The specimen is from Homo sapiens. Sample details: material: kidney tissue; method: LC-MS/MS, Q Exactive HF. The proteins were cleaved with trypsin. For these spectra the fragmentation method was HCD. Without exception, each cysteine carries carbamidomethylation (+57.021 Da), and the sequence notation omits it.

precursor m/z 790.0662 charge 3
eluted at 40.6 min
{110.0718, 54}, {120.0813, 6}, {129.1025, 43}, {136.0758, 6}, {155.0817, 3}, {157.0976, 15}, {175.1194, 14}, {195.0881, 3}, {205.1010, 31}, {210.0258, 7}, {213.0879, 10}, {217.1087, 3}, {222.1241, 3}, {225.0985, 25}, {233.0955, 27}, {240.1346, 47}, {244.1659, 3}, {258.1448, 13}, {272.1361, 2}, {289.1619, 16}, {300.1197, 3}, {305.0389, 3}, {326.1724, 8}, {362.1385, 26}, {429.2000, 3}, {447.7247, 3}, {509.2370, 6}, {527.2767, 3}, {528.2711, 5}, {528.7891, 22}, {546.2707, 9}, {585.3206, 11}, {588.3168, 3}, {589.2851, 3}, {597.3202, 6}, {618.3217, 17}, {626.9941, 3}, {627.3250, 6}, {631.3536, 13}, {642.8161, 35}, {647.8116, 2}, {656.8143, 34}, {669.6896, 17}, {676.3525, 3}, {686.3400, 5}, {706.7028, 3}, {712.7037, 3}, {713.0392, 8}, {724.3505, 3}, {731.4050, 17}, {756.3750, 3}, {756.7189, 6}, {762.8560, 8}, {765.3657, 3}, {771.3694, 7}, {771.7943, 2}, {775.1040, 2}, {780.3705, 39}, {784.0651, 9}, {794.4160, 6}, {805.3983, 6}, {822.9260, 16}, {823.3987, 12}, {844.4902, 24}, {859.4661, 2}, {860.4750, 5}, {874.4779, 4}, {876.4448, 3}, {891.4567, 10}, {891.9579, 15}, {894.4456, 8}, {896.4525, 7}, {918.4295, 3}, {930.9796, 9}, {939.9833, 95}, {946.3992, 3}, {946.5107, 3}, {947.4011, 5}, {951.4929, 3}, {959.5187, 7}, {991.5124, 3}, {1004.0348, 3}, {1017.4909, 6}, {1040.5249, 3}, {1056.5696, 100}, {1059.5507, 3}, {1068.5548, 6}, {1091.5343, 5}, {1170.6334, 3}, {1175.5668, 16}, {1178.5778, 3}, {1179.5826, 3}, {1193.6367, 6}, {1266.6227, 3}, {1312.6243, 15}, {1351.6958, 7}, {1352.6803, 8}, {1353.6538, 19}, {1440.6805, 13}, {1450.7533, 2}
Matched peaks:
H immonium 110.0718
y(1) 175.1194
int HG 195.0881
a(2) 205.1010
int PD 213.0879
b(2) 233.0955
int EK-H2O 240.1346
int EK 258.1448
y(2)-NH3 272.1361
y(2) 289.1619
int PDI 326.1724
b(3) 362.1385
int PHGH 429.2000
int PHGHV 528.2711
y(9)^2+ 528.7891
y(10)-H2O^2+ 588.3168
y(10)^2+ 597.3202
y(5) 618.3217
b(12)-H2O^2+ 647.8116
b(12)^2+ 656.8143
y(18)^3+ 669.6896
y(12)^2+ 676.3525
y(19)^3+ 712.7037
b(6) 724.3505
y(6) 731.4050
b(14)^2+ 762.8560
p-H2O^3+ 784.0651
y(14)^2+ 794.4160
y(15)^2+ 822.9260
y(7) 844.4902
y(16)^2+ 891.4567
y(16)^2+ 13C 891.9579
b(8) 918.4295
y(17)-H2O^2+ 930.9796
y(17)^2+ 939.9833
y(8) 959.5187
y(18)^2+ 1004.0348
b(9) 1017.4909
b(19)^2+ 1040.5249
y(9) 1056.5696
y(19)-H2O^2+ 1059.5507
y(19)^2+ 1068.5548
b(11) 1175.5668
y(10) 1193.6367
b(12) 1312.6243
y(12) 1351.6958
y(13) 1450.7533
Hits:
1. TMEKPHGHVSAHPDILSLENR, 99%
PTMs: none
Chemical formula: C101H162N32O32S
Monoisotopic mass: 2367.1754 Da
Mass error: +0.6 ppm
Matched intensity: 65%
Measured neutral mass: 2367.177 Da
Residues the ladder does not order: T1-M2, S10-A11, S17-E19
Further peaks fit a co-eluting peptide: HSSSSTMLDGTGALGR [z=2] - b(2) 225.0985, y(7) 631.3536, y(9) 859.4661, b(9) 946.3992, y(12) 1178.5778